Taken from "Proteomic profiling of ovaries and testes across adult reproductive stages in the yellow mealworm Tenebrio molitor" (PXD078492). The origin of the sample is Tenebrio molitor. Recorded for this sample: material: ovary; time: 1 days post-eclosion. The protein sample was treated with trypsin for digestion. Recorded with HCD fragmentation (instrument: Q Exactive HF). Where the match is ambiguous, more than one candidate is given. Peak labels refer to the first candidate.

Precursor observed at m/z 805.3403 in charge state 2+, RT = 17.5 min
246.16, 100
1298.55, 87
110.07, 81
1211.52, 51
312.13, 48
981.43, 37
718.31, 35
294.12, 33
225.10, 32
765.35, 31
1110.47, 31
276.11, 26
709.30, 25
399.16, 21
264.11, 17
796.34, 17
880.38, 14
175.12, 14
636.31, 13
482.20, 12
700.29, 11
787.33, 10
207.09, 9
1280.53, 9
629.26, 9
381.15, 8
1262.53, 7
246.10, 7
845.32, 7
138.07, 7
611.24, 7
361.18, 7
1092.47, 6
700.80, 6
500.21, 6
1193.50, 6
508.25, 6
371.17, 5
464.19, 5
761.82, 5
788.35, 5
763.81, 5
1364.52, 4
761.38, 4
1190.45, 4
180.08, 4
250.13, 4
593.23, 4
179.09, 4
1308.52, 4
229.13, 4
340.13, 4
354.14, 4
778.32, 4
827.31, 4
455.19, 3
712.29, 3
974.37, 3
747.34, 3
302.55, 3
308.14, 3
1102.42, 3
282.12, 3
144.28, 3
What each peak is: 110.07 -> immonium H | 175.12 -> y1 | 207.09 -> int SH-H2O | 225.10 -> int SH | 229.13 -> y2-NH3 | 246.16 -> y2 | 294.12 -> b3-H2O | 312.13 -> b3 | 361.18 -> y3 | 371.17 -> a4 | 381.15 -> b4-H2O | 399.16 -> b4 | 455.19 -> int HSTE | 482.20 -> b5-H2O | 500.21 -> b5 | 508.25 -> y4 | 611.24 -> b6-H2O | 629.26 -> b6 | 636.31 -> y5 | 709.30 -> y12-H2O²⁺ | 712.29 -> b7-H2O | 718.31 -> y12²⁺ | 747.34 -> y6-H2O | 761.82 -> y13²⁺ | 765.35 -> y6 | 796.34 -> p-H2O²⁺ | 827.31 -> b8-H2O | 845.32 -> b8 | 880.38 -> y7 | 974.37 -> b9 | 981.43 -> y8 | 1092.47 -> y9-H2O | 1102.42 -> b10 | 1110.47 -> y9 | 1193.50 -> y10-H2O | 1211.52 -> y10 | 1280.53 -> y11-H2O | 1298.55 -> y11 | 1364.52 -> b12
Candidates:
1) SSHSTETDEQFDAR (99%)
Mods: none
Elemental formula: C64H96N20O29
Mass error: +0.5 ppm
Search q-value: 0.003
Taxon: Tenebrio molitor